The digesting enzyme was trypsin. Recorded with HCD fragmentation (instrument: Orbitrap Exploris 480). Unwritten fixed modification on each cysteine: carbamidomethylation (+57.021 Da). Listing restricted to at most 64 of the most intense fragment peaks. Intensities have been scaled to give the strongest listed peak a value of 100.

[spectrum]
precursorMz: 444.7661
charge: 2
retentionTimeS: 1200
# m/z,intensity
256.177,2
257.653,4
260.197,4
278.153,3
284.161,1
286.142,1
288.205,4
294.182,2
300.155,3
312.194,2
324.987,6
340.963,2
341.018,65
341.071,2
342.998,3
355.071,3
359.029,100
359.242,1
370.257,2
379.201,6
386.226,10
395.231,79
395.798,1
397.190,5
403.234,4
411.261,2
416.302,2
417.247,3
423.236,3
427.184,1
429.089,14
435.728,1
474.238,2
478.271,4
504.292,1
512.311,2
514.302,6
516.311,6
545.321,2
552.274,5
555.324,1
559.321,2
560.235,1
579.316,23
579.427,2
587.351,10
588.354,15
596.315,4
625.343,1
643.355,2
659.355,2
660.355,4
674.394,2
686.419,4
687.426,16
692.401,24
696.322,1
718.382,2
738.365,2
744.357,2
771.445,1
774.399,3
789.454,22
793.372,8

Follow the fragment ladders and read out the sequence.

The precursor ion (m/z 444.7661, charge 2+) has a neutral mass of 887.518 Da.

y ladder, read from the C-terminal end, beginning with water plus a proton (19.018):
y2 278.153: +259.135 = possibly K + M
y3 379.201: +101.048 = T
y4 478.271: +99.070 = V
y5 579.316: +101.045 = T
y6 692.401: +113.085 = L/I
y7 789.454: +97.053 = P
Delta (MH+ - last y): 99.07 = V

Partial sequence: VPLTVT<gap 259.135>. L = Leu or Ile.

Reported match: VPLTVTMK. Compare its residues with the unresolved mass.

259.135: MK, 259.135 by calculation
Its calculated mass is 887.515 Da, and the precursor gives 887.518.

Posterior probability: 0.99
Assignments:
* 278.153 = y2 +MK
* 379.201 = y3 +T
* 478.271 = y4 +V
* 579.316 = y5 +T
* 692.401 = y6 +L
* 789.454 = y7 +P
* 395.231 = y7(2+)
* 411.261 = b4
* 674.394 = y6-18
* 771.445 = y7-18
* 386.226 = y7-18(2+)
* 294.182 = internal PLT-18
* 312.194 = internal PLT
* 512.311 = internal PLTVT